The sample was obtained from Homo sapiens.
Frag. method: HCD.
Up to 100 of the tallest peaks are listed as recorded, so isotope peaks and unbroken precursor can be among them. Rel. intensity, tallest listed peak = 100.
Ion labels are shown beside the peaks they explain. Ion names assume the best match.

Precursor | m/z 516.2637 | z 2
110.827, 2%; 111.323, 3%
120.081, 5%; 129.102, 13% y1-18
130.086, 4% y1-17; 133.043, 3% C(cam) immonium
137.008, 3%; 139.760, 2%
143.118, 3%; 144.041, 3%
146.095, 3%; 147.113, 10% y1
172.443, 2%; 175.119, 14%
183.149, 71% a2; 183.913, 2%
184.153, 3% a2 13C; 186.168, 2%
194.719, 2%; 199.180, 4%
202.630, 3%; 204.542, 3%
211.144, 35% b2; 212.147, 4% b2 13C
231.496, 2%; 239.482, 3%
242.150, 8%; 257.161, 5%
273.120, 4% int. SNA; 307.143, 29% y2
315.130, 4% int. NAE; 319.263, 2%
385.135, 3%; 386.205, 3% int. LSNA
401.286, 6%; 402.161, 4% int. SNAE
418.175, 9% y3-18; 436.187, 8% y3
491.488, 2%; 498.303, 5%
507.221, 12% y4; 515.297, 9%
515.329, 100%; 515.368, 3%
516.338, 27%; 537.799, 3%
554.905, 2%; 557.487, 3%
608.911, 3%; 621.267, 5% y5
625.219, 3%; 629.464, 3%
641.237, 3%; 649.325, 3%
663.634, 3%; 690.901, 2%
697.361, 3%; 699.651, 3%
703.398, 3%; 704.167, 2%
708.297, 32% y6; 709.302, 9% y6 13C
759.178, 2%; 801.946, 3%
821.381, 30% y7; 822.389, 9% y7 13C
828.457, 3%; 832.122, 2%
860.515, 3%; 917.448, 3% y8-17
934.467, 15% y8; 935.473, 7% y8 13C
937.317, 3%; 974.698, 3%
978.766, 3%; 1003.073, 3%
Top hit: PLLSNAEC(+57.02)K (prob. 0.99)
Chemical formula: C43H74N12O15S; Theoretical neutral mass: 1030.5117 Da; Bonds covered: 8 of 8; Measured neutral mass: 1030.513 Da; Residues whose order the peaks leave open: none